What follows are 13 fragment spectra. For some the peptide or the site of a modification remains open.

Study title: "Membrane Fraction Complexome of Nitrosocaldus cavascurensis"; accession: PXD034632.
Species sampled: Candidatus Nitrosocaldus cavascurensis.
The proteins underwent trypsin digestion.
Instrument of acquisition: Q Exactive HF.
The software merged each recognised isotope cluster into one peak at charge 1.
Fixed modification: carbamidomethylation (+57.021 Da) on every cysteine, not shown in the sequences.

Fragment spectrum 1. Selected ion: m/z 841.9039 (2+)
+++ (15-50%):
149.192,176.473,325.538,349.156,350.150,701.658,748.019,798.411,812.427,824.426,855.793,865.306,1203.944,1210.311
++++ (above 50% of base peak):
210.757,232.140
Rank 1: YWVTAFVM(ox)LEHDR, 0.60; another sequence or form, 0.40
Fragment ions: {"b2+": 350.15}

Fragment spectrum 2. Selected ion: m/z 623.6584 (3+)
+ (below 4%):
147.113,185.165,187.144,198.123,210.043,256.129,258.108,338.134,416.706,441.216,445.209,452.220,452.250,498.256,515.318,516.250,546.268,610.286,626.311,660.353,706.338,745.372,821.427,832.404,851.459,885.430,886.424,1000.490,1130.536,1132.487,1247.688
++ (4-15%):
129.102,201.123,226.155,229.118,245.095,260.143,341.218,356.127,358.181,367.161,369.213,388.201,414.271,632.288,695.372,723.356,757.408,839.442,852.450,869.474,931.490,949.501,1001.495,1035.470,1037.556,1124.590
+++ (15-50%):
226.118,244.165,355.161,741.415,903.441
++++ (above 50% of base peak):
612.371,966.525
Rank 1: MKQPM(ox)ISAPQEPTGLPK, 0.99
Error: -0.1 ppm
Fragment ions: {"y1-H2O+": 129.10, "y1+": 147.11, "QP-CO internal": 198.12, "IS internal": 201.12, "QP internal": 226.12, "y2-H2O+": 226.16, "y2+": 244.17, "PM(ox) internal": 245.10, "SAP internal": 256.13, "QE internal": 258.11, "b2+": 260.14, "PQE internal": 355.16, "PM(ox)I internal": 358.18, "ISAP internal": 369.21, "b3+": 388.20, "y4+": 414.27, "b7++": 416.71, "PM(ox)IS internal": 445.21, "b8++": 452.22, "y5+": 515.32, "PM(ox)ISA internal": 516.25, "PQEPTG internal": 610.29, "y6+": 612.37, "b5+": 632.29, "y7+": 741.42, "b6+": 745.37, "b7+": 832.40, "b8-CH4SO+": 839.44, "y8-H2O+": 851.46, "y8-NH3+": 852.45, "y8+": 869.47, "b8-H2O+": 885.43, "b8+": 903.44, "y9-NH3+": 949.50, "y9+": 966.53, "b9+": 1000.49, "y10+": 1037.56, "y11+": 1124.59}

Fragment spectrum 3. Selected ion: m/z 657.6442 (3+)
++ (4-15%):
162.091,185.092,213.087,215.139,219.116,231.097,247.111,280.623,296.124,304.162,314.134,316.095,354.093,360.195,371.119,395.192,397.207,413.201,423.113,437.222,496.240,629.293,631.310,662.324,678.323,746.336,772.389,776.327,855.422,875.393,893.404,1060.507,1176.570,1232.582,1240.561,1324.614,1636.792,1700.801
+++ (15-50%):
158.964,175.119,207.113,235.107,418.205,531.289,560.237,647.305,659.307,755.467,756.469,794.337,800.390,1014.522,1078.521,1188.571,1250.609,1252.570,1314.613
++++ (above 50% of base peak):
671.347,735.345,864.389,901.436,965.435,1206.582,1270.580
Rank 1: FSPDTVM(ox)VLTEGM(ox)LNER, 0.99
Error: -0.9 ppm
Fragment ions: {"y1+": 175.12, "a2+": 207.11, "b2+": 235.11, "PDT-H2O internal": 296.12, "y2+": 304.16, "PDT internal": 314.13, "M(ox)VL internal": 360.20, "PDTV internal": 413.20, "y3+": 418.21, "y4+": 531.29, "PDTVM(ox) internal": 560.24, "b6-H2O+": 629.29, "b6+": 647.31, "PDTVM(ox)V internal": 659.31, "y6-CH4SO+": 671.35, "y5+": 678.32, "y6+": 735.35, "b7-H2O+": 776.33, "b7+": 794.34, "y7-CH4SO+": 800.39, "y7+": 864.39, "b8-H2O+": 875.39, "b8+": 893.40, "y8-CH4SO+": 901.44, "y8+": 965.44, "y9-CH4SO+": 1014.52, "y9-H2O+": 1060.51, "y9+": 1078.52, "y11+": 1324.61}

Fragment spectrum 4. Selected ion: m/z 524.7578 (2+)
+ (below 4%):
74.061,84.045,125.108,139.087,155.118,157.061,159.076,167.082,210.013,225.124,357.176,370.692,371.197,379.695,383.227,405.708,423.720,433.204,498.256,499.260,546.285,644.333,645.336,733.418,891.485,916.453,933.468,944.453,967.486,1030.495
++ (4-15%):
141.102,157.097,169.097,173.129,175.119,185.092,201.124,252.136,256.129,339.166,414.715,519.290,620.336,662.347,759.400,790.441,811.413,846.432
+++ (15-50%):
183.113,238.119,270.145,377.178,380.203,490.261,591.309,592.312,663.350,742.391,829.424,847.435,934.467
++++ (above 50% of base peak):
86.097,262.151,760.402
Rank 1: QNLM(ox)LEER, 0.90
Error: -0.8 ppm
Fragment ions: {"Imm-E-H2O": 84.05, "Imm-L/I": 86.10, "y1+": 175.12, "b3-NH3+": 339.17, "y3+": 433.20, "y4+": 546.29}

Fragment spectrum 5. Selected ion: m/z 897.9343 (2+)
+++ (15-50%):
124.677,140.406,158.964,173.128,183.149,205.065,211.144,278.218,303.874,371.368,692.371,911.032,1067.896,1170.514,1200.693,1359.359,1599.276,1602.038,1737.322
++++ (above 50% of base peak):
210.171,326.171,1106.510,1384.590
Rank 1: SIPLDVSEDM(ox)GIAEFR, 0.60; another sequence or form, 0.40
Fragment ions: {"a2+": 173.13, "y6+": 692.37, "y10-CH4SO+": 1106.51, "y10+": 1170.51, "y12+": 1384.59}

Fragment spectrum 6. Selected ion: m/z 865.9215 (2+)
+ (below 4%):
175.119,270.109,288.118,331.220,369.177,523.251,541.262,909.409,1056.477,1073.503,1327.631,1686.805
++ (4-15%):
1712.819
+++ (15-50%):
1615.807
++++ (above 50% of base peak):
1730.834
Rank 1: DATVTAVFSSYEERR, 0.90
Error: +0.8 ppm
Fragment ions: {"y1+": 175.12, "b3-H2O+": 270.11, "b3+": 288.12, "y2+": 331.22, "b4-H2O+": 369.18, "b6-H2O+": 541.26, "y7-NH3+": 909.41, "y8-NH3+": 1056.48, "y8+": 1073.50, "y11-NH3+": 1327.63, "y14+": 1615.81, "parent+": 1730.83}

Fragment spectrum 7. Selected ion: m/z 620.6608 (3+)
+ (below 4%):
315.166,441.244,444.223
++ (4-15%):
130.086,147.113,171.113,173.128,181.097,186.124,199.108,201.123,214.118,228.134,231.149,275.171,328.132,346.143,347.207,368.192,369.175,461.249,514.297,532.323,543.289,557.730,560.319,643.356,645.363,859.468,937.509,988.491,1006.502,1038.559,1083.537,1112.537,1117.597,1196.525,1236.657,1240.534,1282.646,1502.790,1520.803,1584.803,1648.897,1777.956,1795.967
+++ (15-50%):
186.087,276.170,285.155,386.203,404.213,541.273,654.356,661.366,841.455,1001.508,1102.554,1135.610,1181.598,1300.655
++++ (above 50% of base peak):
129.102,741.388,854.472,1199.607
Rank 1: FKANVTPTM(ox)LSLHEGAK, 0.99
Error: -0.3 ppm
Fragment ions: {"y1-H2O+": 129.10, "y1-NH3+": 130.09, "y1+": 147.11, "TP-CO internal": 171.11, "TP-H2O internal": 181.10, "AN internal": 186.09, "NV-CO internal": 186.12, "TP internal": 199.11, "y2-NH3+": 201.12, "NV internal": 214.12, "y3+": 275.17, "b2+": 276.17, "ANV internal": 285.16, "NVT internal": 315.17, "PTM(ox)-H2O internal": 328.13, "PTM(ox) internal": 346.14, "b3+": 347.21, "y4-H2O+": 386.20, "y4+": 404.21, "b4-NH3+": 444.22, "b4+": 461.25, "a5+": 532.32, "y5+": 541.27, "b5-NH3+": 543.29, "b5+": 560.32, "b6-H2O+": 643.36, "y6+": 654.36, "b6+": 661.37, "y7+": 741.39, "b8-H2O+": 841.46, "y8+": 854.47, "b8+": 859.47, "y9-CH4SO+": 937.51, "b9-H2O+": 988.49, "y9+": 1001.51, "b9+": 1006.50, "y10-CH4SO+": 1038.56, "y10+": 1102.55, "y11-CH4SO+": 1135.61, "y11-H2O+": 1181.60, "y11+": 1199.61, "y12-CH4SO+": 1236.66, "y12-H2O+": 1282.65, "y12+": 1300.66, "y15-CH4SO+": 1520.80, "y15+": 1584.80, "y16-CH4SO+": 1648.90}

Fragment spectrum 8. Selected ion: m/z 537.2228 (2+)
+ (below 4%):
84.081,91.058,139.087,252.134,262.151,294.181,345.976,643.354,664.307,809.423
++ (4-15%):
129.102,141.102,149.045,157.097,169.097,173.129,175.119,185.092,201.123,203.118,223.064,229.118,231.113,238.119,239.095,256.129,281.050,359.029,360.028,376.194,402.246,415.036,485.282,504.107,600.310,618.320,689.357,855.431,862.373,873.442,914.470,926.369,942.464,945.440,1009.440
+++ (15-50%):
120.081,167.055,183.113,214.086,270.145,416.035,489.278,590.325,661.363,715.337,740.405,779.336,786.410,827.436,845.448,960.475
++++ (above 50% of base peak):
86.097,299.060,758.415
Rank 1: FM(ox)DDM(ox)GGLR, 0.90
Error: -0.7 ppm
Fragment ions: {"Imm-L/I": 86.10, "Imm-F": 120.08, "y1+": 175.12, "b2-CH4SO+": 231.11, "y4+": 402.25, "y5-CH4SO+": 485.28, "y6-CH4SO+": 600.31, "y6+": 664.31, "y7-CH4SO+": 715.34, "y7+": 779.34, "y8-CH4SO+": 862.37, "y8+": 926.37}

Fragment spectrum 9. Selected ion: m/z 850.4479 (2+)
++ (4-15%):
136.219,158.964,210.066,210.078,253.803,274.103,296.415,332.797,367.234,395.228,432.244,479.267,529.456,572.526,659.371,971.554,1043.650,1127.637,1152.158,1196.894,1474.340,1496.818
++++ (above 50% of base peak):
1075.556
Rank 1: TGDVAEGVGAAIGGIGVEK, 0.90
Error: +1.4 ppm
Fragment ions: {"b3+": 274.10, "y4+": 432.24, "y7+": 659.37, "y11+": 971.55, "y13+": 1127.64}

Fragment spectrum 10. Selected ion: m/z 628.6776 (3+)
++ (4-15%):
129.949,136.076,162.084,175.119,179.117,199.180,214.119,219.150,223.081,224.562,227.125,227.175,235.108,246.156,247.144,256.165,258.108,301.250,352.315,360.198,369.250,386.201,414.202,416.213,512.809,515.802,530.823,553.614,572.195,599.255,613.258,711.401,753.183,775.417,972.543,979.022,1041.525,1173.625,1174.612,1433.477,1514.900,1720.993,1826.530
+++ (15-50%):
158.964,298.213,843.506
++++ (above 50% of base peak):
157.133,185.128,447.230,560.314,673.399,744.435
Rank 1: AIIAADGVNSEVALISNAR, 0.99
Error: -0.1 ppm
Fragment ions: {"a2+": 157.13, "y1+": 175.12, "b2+": 185.13, "II-CO internal": 199.18, "VN internal": 214.12, "II internal": 227.18, "y2+": 246.16, "IAA internal": 256.17, "AAD internal": 258.11, "b3+": 298.21, "y3+": 360.20, "b4+": 369.25, "ISNA internal": 386.20, "y4+": 447.23, "y5+": 560.31, "y6+": 673.40, "b8+": 711.40, "y7+": 744.44, "y8+": 843.51, "y9+": 972.54, "b11+": 1041.53, "y11+": 1173.63}

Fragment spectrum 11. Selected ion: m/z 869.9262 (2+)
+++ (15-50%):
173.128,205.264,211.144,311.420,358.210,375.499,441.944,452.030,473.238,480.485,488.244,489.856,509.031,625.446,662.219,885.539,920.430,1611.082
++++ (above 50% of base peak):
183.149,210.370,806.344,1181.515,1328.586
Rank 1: SIPLFDFLSCAPSER, 0.90
Error: -1.0 ppm
Fragment ions: {"a2+": 173.13, "PLF internal": 358.21, "PLFD internal": 473.24, "y4+": 488.24, "y7+": 806.34, "y10+": 1181.52, "y11+": 1328.59}

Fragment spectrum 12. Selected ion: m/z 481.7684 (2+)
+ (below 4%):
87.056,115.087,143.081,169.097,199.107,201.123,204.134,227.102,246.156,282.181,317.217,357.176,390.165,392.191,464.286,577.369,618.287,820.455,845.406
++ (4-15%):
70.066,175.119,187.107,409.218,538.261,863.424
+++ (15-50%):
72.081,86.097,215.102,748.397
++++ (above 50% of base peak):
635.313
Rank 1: AANEIFIGK, 0.99
Error: -1.1 ppm
Fragment ions: {"Imm-L/I": 86.10, "Imm-N": 87.06, "a2+": 115.09, "b2+": 143.08, "y2-NH3+": 187.11, "y2+": 204.13, "y3+": 317.22, "NEI internal": 357.18, "y4+": 464.29, "y5+": 577.37, "y7+": 820.46}

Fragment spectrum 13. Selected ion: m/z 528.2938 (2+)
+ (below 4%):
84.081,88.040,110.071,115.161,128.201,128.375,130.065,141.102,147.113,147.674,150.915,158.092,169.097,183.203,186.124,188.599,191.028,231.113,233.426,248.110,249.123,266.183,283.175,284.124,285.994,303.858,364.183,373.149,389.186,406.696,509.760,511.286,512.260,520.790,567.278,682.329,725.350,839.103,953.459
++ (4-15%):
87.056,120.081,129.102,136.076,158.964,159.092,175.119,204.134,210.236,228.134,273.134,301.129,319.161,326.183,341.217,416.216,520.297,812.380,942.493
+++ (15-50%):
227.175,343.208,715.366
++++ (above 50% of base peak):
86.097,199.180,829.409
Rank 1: LINWWPAR, 0.99
Error: +1.7 ppm
Fragment ions: {"Imm-L/I": 86.10, "Imm-N": 87.06, "PA-CO internal": 141.10, "y1-NH3+": 158.09, "Imm-W": 159.09, "PA internal": 169.10, "y1+": 175.12, "a2+": 199.18, "b2+": 227.18, "IN internal": 228.13, "NW-CO internal": 273.13, "NW internal": 301.13, "y3-NH3+": 326.18, "b3+": 341.22, "y3+": 343.21, "y6-NH3++": 406.70, "y4-NH3+": 512.26, "y5+": 715.37, "y6-NH3+": 812.38, "y6+": 829.41, "y7+": 942.49}